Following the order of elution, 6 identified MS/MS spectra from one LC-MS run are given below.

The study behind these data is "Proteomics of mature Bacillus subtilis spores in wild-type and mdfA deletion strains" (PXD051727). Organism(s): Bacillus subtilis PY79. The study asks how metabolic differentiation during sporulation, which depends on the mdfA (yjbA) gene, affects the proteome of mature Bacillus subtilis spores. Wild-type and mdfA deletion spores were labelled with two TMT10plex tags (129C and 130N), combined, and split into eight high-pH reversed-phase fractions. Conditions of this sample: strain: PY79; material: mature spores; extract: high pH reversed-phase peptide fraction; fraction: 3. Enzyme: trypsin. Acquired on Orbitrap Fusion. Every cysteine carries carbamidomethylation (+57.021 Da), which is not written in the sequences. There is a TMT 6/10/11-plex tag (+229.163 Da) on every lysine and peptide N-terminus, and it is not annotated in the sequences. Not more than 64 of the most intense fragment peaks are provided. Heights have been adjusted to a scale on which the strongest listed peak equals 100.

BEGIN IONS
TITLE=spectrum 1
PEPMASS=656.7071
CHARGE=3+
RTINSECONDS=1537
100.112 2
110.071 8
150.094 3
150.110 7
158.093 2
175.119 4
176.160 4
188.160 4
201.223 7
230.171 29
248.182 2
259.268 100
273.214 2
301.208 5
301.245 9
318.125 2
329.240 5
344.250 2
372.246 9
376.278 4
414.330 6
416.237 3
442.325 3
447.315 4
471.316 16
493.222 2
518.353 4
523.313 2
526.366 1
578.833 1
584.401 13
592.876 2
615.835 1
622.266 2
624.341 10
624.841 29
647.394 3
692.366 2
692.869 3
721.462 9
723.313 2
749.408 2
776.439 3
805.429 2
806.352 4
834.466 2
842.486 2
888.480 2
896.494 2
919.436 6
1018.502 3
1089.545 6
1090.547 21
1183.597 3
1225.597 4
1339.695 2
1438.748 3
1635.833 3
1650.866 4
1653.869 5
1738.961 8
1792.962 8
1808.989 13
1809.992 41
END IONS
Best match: AAVIHANREEEAAK with an M+1 precursor (confidence 95%)
Chemical formula: C79[13C]8H145N23[15N]2O26 | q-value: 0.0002 | Species: Bacillus subtilis | Residues whose order the peaks leave open: A6-E9
Assigned peaks: tag ion 230.171, b(3) 471.316, b(4) 584.401, b(2) 372.246, b(5) 721.462, imm(H) 110.071, b(1) 301.208, y(1) 376.278, y(2) 447.315, y(3) 518.353, y(5) 776.439, y(10)^2+ M+1 692.869, y(4) 647.394, a(1) 273.214, a(2) 344.250, b(8)-NH3^2+ 523.313, y(10)^2+ 692.366

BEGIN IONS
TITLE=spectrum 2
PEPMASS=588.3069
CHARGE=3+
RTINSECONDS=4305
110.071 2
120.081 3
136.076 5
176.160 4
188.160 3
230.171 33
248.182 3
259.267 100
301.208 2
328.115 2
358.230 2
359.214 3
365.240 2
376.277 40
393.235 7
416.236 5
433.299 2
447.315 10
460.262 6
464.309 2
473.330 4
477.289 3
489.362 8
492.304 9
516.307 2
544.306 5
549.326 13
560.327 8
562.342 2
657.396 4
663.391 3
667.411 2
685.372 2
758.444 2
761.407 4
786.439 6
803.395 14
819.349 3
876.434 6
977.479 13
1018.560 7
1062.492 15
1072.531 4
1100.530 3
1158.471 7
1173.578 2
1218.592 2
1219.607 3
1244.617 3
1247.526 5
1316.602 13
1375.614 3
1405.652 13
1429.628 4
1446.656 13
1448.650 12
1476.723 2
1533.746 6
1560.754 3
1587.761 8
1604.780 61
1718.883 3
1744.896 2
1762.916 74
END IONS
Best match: GAWLEYETDAK, carrying a sodium ion in place of a proton (+21.982 Da) at an undetermined site (confidence 90%)
Species: Bacillus subtilis
Assigned peaks: p 1762.916, y(1) 376.277, tag ion 230.171, y(6) 977.479, b(9) 1316.602, y(2) 447.315, b(5) 786.439, imm(Y) 136.076, b(3) 544.306, a(7) 1072.531, b(4) 657.396, y(4) 663.391, b(7) 1100.530, y(8) 1219.607, b(2) 358.230, y(10) 1476.723, y(3) 562.342, a(5) 758.444

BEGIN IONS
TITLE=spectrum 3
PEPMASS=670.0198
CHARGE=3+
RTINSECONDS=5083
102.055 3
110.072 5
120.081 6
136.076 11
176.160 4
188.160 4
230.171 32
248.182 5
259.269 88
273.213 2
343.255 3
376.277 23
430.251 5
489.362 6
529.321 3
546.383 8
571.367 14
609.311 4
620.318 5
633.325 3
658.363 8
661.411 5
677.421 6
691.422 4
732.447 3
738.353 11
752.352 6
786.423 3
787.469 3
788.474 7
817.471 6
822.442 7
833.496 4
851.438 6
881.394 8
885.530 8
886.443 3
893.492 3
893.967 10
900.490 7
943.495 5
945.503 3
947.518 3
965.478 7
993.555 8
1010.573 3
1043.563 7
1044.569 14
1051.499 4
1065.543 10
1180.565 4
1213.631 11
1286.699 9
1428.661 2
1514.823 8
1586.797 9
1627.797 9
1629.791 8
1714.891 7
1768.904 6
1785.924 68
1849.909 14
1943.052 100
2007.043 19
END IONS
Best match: EMFDELGAPPSDIK with an M+1 precursor (confidence 90%)
Chemical formula: C84[13C]8H145N17[15N]2O28S | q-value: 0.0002 | Species: Bacillus subtilis | Residues whose order the peaks leave open: E1-D4, L6-G7, S11-D12
Assigned peaks: tag ion 230.171, y(1) 376.277, b(5) 881.394, y(6) 885.530, y(5) 788.474, imm(F) 120.081, b(4) 752.352, y(2) 489.362, b(7) 1051.499, y(4) 691.422, imm(E) 102.055

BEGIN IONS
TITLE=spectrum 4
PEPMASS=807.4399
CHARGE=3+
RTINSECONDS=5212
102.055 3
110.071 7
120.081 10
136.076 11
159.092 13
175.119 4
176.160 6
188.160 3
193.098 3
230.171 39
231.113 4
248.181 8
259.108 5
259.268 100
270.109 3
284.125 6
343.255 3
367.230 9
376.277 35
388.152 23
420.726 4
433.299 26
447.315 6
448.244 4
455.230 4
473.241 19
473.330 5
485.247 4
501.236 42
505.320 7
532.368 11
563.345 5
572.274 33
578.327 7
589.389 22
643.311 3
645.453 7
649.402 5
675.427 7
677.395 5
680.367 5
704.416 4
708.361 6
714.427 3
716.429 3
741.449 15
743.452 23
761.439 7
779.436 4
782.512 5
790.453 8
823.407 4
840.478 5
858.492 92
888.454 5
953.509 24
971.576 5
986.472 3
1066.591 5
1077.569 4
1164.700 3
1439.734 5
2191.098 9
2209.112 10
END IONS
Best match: HPNVEFLYIGTEN[+0.9840]GLEK with an M+1 precursor (confidence 90%)
Chemical formula: C105[13C]8H173N23[15N]2O33 | Species: Bacillus subtilis | Residues whose order the peaks leave open: P2-N3, E5-F6, Y8-I9, G10-E12, G14-L15
Assigned peaks: tag ion 230.171, y(1) 376.277, b(6) 953.509, imm(Y) 136.076, imm(F) 120.081, b(1) 367.230, y(5) 790.453, imm(H) 110.071, b(3) 578.327, y(2) 505.320, y(4) 675.427, b(7) 1066.591, b(4) 677.395, a(4) 649.402, y(8) 1077.569, imm(E) 102.055

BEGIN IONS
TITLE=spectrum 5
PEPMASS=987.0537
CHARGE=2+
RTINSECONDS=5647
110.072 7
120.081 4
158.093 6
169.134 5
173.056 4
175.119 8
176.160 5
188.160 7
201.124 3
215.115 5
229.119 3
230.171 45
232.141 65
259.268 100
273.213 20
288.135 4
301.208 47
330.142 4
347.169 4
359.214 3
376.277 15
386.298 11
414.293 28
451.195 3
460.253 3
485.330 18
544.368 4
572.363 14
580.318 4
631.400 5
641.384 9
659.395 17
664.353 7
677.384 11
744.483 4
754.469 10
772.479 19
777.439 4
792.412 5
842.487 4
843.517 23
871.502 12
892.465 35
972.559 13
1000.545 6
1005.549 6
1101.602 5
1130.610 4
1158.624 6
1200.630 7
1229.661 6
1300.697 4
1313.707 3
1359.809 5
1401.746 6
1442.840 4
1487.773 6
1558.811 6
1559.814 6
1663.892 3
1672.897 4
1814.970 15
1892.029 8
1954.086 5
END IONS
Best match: AIASSLAEEGAAVIIN[+0.9840]GR with an M+1 precursor (confidence 90%)
Chemical formula: C82[13C]4H147N22[15N]O29 | Species: Bacillus subtilis | Residues whose order the peaks leave open: V13-I14
Assigned peaks: y(2) 232.141, b(1) 301.208, tag ion 230.171, b(2) 414.293, b(7) 843.517, a(1) 273.213, b(6) 772.479, b(3) 485.330, b(5) 659.395, b(4) 572.363, b(8) 972.559, y(9) 871.502, a(2) 386.298, b(6)-H2O 754.469, b(5)-H2O 641.384, y(1) 175.119, y(12) 1200.630, y(10) 1000.545, y(16) M+1 1559.814, y(15) 1487.773, y(1)-NH3 158.093, b(10) 1158.624, b(11) 1229.661, y(16) 1558.811, y(2)-NH3 215.115, b(9) 1101.602, a(5) 631.400, y(3) 347.169, a(6) 744.483, N[+0.9840]G internal 173.056, b(12) 1300.697, a(4) 544.368, y(3)-NH3 330.142, SL internal 201.124, y(13) 1313.707, y(4) 460.253, IN[+0.9840] internal 229.119

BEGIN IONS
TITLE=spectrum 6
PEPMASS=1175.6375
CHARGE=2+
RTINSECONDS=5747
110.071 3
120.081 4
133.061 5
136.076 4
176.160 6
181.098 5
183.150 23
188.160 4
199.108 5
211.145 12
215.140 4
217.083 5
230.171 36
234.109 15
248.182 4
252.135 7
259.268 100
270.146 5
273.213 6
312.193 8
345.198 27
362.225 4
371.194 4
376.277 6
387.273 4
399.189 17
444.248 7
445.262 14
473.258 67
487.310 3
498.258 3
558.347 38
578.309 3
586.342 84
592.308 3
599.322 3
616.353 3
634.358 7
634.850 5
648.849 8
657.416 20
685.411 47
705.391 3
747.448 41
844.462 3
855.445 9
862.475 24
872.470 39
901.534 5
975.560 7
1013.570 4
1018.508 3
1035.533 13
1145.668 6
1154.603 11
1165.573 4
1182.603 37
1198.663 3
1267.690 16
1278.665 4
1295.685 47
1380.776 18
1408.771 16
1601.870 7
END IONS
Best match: DQLVPFM[+15.9949]EGLLN[+0.9840]KEEI (confidence 99%)
Chemical formula: C100[13C]8H174N20[15N]2O33S | Error: +2.6 ppm | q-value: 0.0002 | Residues whose order the peaks leave open: P5-E8, G9-L10, K13-I16
Assigned peaks: b(3) 586.342, b(2) 473.258, b(4) 685.411, y(4) 747.448, a(3) 558.347, tag ion 230.171, b(1) 345.198, y(5) 862.475, a(4) 657.416, a(2) 445.262, y(12)-CH4SO 1601.870, y(6) 975.560, y(8) 1145.668, imm(F) 120.081, KEE internal 616.353, y(5)-H2O 844.462